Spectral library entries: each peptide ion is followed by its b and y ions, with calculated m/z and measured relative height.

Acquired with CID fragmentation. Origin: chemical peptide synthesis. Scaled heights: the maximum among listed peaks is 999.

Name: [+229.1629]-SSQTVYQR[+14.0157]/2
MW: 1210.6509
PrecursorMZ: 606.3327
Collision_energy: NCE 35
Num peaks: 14
189.135 260 y1
290.166 40 y4^2+
317.202 230 b1
404.234 160 b2
404.719 70 y6^2+
480.257 170 y3
532.293 230 b3
579.325 999 y4
633.341 340 b4
680.373 110 y5
732.409 589 b5
808.431 120 y6
895.472 340 b6
1023.531 240 b7

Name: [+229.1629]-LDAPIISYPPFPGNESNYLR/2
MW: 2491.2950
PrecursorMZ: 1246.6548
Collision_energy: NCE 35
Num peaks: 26
458.281 290 b2
529.318 170 b3
598.788 10 y10^2+
626.371 40 b4
647.315 20 y11^2+
652.341 30 y5
695.841 30 y12^2+
739.455 150 b5
781.384 20 y6
852.539 220 b6
877.431 20 y15^2+
895.427 40 y7
939.571 180 b7
1049.501 240 y9
1075.531 30 y19^2+
1102.635 250 b8
1196.569 30 y10
1199.687 40 b9
1293.622 120 y11
1390.675 999 y12
1443.808 50 b11
1553.738 150 y13
1640.770 170 y14
1753.854 90 y15
1840.968 20 b15
1963.991 110 y17

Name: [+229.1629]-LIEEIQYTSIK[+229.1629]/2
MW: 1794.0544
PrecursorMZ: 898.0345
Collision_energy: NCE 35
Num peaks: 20
343.254 400 b1
376.276 599 y1
456.338 350 b2
489.360 220 y2
576.392 440 y3
585.381 519 b3
677.440 629 y4
714.424 999 b4
827.508 719 b5
840.503 699 y5
955.566 739 b6
968.561 669 y6
1081.646 559 y7
1118.630 430 b7
1210.688 470 y8
1219.677 290 b8
1306.709 100 b9
1339.731 559 y9
1419.793 50 b10
1452.815 450 y10

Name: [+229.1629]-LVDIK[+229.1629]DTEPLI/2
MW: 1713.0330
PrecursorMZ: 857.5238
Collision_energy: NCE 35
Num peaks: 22
342.239 60 y3
343.254 100 b1
442.323 80 b2
514.349 100 b5^2+
522.811 20 y7^2+
557.350 460 b3
572.329 639 y5
622.387 120 b7^2+
636.866 10 y9^2+
670.434 50 b4
686.908 999 b8^2+
687.356 539 y6
735.434 310 b9^2+
791.976 619 b10^2+
1027.692 30 b5
1044.614 70 y7
1142.719 60 b6
1157.698 310 y8
1243.766 30 b7
1272.725 80 y9
1371.793 100 y10
1372.809 240 b8

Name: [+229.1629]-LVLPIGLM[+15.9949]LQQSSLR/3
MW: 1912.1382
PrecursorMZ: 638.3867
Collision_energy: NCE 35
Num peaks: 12
375.235 71 y3
462.267 357 y4
489.755 71 y8^2+
546.298 143 y9^2+
555.407 143 b3
574.808 999 y10^2+
590.326 143 y5
718.384 143 y6
765.544 143 b5
822.565 143 b6
831.468 214 y7
935.649 71 b7

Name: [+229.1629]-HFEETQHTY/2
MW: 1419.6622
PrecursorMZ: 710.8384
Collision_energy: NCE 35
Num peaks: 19
283.129 30 y2
367.229 60 b1
386.695 20 b4^2+
420.188 80 y3
437.219 30 b5^2+
501.248 60 b6^2+
514.298 40 b2
548.246 130 y4
569.778 559 b7^2+
620.301 999 b8^2+
643.340 110 b3
649.294 60 y5
772.383 160 b4
778.337 30 y6
873.430 110 b5
907.379 20 y7
1001.489 609 b6
1054.448 30 y8
1138.548 50 b7

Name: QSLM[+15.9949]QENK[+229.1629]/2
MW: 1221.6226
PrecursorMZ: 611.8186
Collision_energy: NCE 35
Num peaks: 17
216.098 20 b2
329.182 80 b3
374.214 30 y4^2+
376.276 559 y1
447.731 300 y5^2+
476.217 150 b4
490.319 999 y2
504.273 420 y6^2+
547.789 160 y7^2+
604.276 250 b5
619.361 400 y3
733.319 90 b6
747.420 509 y4
847.361 60 b7
894.455 170 y5
1007.539 70 y6
1094.571 10 y7

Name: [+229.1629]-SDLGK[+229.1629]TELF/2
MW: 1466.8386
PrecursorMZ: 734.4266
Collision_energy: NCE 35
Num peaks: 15
317.202 40 b1
432.229 390 b2
433.763 30 y5^2+
480.300 100 b5^2+
509.261 40 y4
530.824 110 b6^2+
545.313 50 b3
595.345 999 b7^2+
602.335 30 b4
651.887 509 b8^2+
866.518 30 y5
923.540 120 y6
959.593 10 b5
1036.624 360 y7
1151.651 60 y8